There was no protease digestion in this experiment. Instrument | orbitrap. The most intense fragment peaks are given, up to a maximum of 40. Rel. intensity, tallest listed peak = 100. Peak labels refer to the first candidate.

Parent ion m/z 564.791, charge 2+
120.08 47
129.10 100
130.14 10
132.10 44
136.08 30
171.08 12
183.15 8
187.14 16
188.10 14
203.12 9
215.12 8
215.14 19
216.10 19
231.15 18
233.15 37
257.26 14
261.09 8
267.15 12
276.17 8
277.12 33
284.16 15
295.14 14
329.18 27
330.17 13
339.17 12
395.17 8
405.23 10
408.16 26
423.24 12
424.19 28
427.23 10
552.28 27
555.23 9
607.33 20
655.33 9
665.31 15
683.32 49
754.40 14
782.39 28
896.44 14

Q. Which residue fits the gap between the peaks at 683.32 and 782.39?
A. A gap of 99.07 fits valine (V), residue mass 99.07.

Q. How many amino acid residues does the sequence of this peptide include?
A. It contains 9 residues.

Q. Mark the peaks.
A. 132.10 = y1, 233.15 = y2, 276.17 = b2, 423.24 = b3, 552.28 = b4, 683.32 = b5, 782.39 = b6, 896.44 = b7, 215.14 = y2-18, 329.18 = y3-18, 330.17 = y3-17, 405.23 = b3-18, 665.31 = b5-18, 655.33 = a5, 754.40 = a6, 188.10 = int. NT-28, 216.10 = int. NT, 261.09 = int. EM, 267.15 = int. FF-28, 277.12 = int. FE, 295.14 = int. FF, 408.16 = int. FEM, 424.19 = int. FFE, 555.23 = int. FFEM, 120.08 = imm F

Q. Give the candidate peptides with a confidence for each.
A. KFFEMVNTI
ID confidence: 99%

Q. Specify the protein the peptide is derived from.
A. Mitogen-activated protein kinase kinase kinase 5 (MAP3K5, Q99683), residues 645 to 653.

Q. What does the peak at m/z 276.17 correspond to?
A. Peak m/z 276.17 -> b2: the first 2 residues (KF), charge 1+.

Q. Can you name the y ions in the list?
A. y1 and y2.